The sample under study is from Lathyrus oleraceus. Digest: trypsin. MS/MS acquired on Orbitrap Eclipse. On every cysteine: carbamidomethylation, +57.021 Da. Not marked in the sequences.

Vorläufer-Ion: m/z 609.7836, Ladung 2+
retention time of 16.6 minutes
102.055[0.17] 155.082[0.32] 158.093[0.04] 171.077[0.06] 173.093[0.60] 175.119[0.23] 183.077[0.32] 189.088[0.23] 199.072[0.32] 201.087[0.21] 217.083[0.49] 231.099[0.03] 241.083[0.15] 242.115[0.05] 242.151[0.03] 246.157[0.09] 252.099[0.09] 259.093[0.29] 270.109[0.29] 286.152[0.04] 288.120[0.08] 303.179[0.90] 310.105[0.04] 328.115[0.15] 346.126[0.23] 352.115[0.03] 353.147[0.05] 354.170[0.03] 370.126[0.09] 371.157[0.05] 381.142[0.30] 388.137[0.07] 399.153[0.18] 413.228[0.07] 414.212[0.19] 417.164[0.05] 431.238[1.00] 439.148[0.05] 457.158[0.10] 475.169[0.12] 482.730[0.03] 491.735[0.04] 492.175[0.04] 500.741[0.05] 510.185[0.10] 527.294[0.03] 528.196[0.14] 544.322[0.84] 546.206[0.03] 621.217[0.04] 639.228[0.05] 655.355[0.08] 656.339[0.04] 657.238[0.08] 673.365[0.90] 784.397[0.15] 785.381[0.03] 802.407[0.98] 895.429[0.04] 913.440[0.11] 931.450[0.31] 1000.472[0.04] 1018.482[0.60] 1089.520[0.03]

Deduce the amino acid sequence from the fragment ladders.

The precursor ion at m/z 609.7836 carries charge 2+, so its neutral mass is 1217.553 Da.

Beginning at water plus a proton (19.018), read the y ions from the C-terminus:
y1 175.119: +156.101 = R
y2 246.157: +71.038 = A
y3 303.179: +57.022 = G
y4 431.238: +128.059 = Q
y5 544.322: +113.084 = L/I
y6 673.365: +129.043 = E
y7 802.407: +129.042 = E
y8 931.450: +129.043 = E
y9 1018.482: +87.032 = S
y10 1089.520: +71.038 = A
The last y ion falls 129.04 short of MH+, which corresponds to E

With a proton (1.007) as the starting point, the b ladder from the N-terminus reads:
b2 201.087: +200.080 = possibly A + E (order not shown)
b3 288.120: +87.033 = S
b4 417.164: +129.044 = E
b5 546.206: +129.042 = E

It matches EASEEEIQGAR, which is 1217.552 Da by calculation. These steps cannot tell L from I.

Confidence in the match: confident, 99%
Fragment ions:
m/z 431.238: y(4)
m/z 802.407: y(7)
m/z 303.179: y(3)
m/z 673.365: y(6)
m/z 544.322: y(5)
m/z 173.093: a(2)
m/z 1018.482: y(9)
m/z 217.083: internal SE
m/z 199.072: internal SE-H2O
m/z 183.077: b(2)-H2O
m/z 931.450: y(8)
m/z 270.109: b(3)-H2O
m/z 259.093: internal EE
m/z 175.119: y(1)
m/z 189.088: internal SE-CO
m/z 346.126: internal SEE
m/z 201.087: b(2)
m/z 414.212: y(4)-NH3
m/z 399.153: b(4)-H2O
m/z 102.055: a(1)
m/z 241.083: internal EE-H2O
m/z 784.397: y(7)-H2O
m/z 328.115: internal SEE-H2O
m/z 528.196: b(5)-H2O
m/z 475.169: internal SEEE
m/z 913.440: y(8)-H2O
m/z 370.126: internal EEE-H2O
m/z 246.157: y(2)
m/z 657.238: b(6)-H2O
m/z 655.355: y(6)-H2O
m/z 288.120: b(3)
m/z 388.137: internal EEE
m/z 413.228: y(4)-H2O
m/z 500.741: y(9)-H2O²⁺
m/z 417.164: b(4)
m/z 286.152: y(3)-NH3
m/z 158.093: y(1)-NH3
m/z 1000.472: y(9)-H2O
m/z 656.339: y(6)-NH3
m/z 546.206: b(5)
m/z 1089.520: y(10)
m/z 785.381: y(7)-NH3
m/z 231.099: internal EE-CO
m/z 242.151: internal IQ
m/z 527.294: y(5)-NH3